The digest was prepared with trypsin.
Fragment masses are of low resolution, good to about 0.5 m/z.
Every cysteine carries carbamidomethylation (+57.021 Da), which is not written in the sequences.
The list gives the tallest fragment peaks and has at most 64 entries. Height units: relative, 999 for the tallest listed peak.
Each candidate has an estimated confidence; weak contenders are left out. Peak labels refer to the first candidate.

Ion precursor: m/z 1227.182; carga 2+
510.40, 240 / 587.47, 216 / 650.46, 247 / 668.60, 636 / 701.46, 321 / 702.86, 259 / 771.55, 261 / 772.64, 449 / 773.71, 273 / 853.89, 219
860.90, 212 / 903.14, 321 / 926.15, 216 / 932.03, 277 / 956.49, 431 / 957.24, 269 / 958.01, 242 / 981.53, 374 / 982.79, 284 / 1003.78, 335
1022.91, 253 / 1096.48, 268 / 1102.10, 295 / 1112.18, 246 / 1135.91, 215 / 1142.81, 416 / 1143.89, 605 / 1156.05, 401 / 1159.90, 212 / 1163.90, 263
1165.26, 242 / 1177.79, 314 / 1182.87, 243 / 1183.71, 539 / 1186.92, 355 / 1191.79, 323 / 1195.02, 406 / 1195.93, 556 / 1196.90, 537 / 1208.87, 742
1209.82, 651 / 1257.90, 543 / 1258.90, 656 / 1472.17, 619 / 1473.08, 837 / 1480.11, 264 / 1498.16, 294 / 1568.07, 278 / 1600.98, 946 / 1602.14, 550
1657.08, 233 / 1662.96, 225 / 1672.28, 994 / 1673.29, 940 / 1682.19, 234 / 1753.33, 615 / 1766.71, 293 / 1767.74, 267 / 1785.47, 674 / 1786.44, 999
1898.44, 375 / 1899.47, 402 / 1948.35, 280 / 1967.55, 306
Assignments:
- 701.46: y6
- 772.64: y7
- 1142.81: y11
- 1257.90: y12
- 1472.17: y14
- 1600.98: y15
- 1672.28: y16
- 1898.44: y18
- 668.60: b7
- 981.53: b10
- 1096.48: b11
- 1195.93: b12
- 1568.07: b16
- 650.46: b7-H2O
- 1177.79: b12-H2O
- 1662.96: b17-H2O
- 1948.35: b20-H2O
- 773.71: y7 13C
- 1602.14: y15 13C
- 1673.29: y16 13C
- 1899.47: y18 13C
Sequence: SGSPLLIIAEDVDGEALATLILNK picked at isotope +1 - confident
Modifications: none | Backbone bonds with an ion: 11 of 23 | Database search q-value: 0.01 | Measured neutral mass: 2452.349 Da (M+1 peak) | Residues the ladder does not order: S1-L6, G14-A16, T19-K24